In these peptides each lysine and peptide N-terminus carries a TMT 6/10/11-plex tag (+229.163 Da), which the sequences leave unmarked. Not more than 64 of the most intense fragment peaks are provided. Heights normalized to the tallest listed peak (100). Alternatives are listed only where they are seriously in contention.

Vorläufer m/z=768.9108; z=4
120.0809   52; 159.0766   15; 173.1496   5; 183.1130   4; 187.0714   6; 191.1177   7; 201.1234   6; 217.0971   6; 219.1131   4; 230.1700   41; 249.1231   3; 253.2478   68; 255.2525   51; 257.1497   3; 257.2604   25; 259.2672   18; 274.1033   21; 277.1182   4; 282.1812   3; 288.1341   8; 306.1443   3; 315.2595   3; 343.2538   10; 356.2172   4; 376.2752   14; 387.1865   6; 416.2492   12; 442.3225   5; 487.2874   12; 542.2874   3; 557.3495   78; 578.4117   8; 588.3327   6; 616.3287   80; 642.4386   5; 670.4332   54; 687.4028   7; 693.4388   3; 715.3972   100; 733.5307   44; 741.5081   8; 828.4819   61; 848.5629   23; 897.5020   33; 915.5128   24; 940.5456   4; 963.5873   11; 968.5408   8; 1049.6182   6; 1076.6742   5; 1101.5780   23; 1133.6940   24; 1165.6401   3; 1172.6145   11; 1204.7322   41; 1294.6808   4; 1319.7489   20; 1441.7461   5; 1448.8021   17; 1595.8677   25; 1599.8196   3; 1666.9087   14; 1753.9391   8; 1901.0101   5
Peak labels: 376.28 -> y1 | 733.53 -> y2 | 848.56 -> y3 | 963.59 -> y4 | 1076.67 -> y5 | 1133.69 -> y6 | 1204.73 -> y7 | 1319.75 -> y8 | 1448.80 -> y9 | 1595.87 -> y10 | 1666.91 -> y11 | 1753.94 -> y12 | 1901.01 -> y13 | 416.25 -> b1 | 487.29 -> b2 | 616.33 -> b3 | 715.40 -> b4 | 828.48 -> b5 | 915.51 -> b6 | 1101.58 -> b8 | 1172.61 -> b9 | 897.50 -> b6-H2O | 968.54 -> b7-H2O | 588.33 -> a3 | 687.40 -> a4 | 159.08 -> int(SA) | 183.11 -> int(LS-H2O) | 187.07 -> int(AD) | 191.12 -> int(AF-CO) | 201.12 -> int(LS) | 219.11 -> int(AF) | 249.12 -> int(FE-CO) | 274.10 -> int(SAD) | 277.12 -> int(FE) | 288.13 -> int(AFS-H2O) | 306.14 -> int(AFS) | 387.19 -> int(LSAD) | 120.08 -> imm F | 230.17 -> intact tag
Interpretation: WAEVLSADAFSAFEDAGLDDKK (very high, 99%)
Modified residues: only the fixed ones
Formula: C131[13C]12H217N28[15N]3O43
Precursor mass error: +2.6 ppm
Explained intensity: 68%
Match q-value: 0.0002
Protein match: oligopeptidase A (KIW84_023900, A0A9D5BCB2)
Protein positions: 717-738
Precursor neutral mass: 3071.614 Da
Order not shown by the fragments: A7-D8

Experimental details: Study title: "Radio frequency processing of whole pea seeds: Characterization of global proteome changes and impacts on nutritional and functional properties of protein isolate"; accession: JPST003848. The specimen is from Lathyrus oleraceus subsp. oleraceus. Conditions of this sample: material: seed protein isolate. Digestion was done with trypsin. Measurements were performed with Q Exactive as the instrument.